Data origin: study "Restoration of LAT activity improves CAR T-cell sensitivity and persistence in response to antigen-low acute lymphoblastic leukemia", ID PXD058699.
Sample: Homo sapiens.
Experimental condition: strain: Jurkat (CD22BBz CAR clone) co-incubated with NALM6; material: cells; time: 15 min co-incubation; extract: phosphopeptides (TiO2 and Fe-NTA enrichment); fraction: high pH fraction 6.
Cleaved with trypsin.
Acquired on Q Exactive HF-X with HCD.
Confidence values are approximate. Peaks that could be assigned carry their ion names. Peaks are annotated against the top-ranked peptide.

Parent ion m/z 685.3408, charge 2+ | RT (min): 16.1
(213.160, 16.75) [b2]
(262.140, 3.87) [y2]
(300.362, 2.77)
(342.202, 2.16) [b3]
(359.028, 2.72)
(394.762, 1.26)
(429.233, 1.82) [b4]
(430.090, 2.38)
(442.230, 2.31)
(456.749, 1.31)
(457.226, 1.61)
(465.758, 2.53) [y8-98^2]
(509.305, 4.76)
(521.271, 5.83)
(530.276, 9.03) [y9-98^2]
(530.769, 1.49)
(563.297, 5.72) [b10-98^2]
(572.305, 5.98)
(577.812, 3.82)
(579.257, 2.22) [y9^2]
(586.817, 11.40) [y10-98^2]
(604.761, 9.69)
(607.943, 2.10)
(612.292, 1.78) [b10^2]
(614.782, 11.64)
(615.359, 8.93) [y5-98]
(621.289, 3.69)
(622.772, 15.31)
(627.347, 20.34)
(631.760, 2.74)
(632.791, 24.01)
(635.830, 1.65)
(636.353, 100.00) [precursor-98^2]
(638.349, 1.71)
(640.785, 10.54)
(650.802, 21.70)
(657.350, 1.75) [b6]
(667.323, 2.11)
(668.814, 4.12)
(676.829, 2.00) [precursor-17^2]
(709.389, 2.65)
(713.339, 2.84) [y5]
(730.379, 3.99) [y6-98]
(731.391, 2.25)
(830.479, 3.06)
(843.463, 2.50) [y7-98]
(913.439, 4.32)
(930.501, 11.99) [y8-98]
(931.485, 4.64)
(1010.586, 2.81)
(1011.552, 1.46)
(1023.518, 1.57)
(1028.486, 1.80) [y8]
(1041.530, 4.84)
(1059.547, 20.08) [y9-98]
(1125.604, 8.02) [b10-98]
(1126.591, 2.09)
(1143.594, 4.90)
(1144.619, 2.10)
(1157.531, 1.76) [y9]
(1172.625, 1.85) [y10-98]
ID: VLESLDRS[+79.9663]KDK (confidence 0.99)
Mods: phosphorylation on S8; Mass error: +1.5 ppm; Share of listed intensity explained: 52%; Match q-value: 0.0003; Protein: BRI3-binding protein (BRI3BP, Q8WY22); Precursor neutral mass: 1368.667 Da; Order not fixed by the main ion series: V1-L2, L5-D6, R7-K9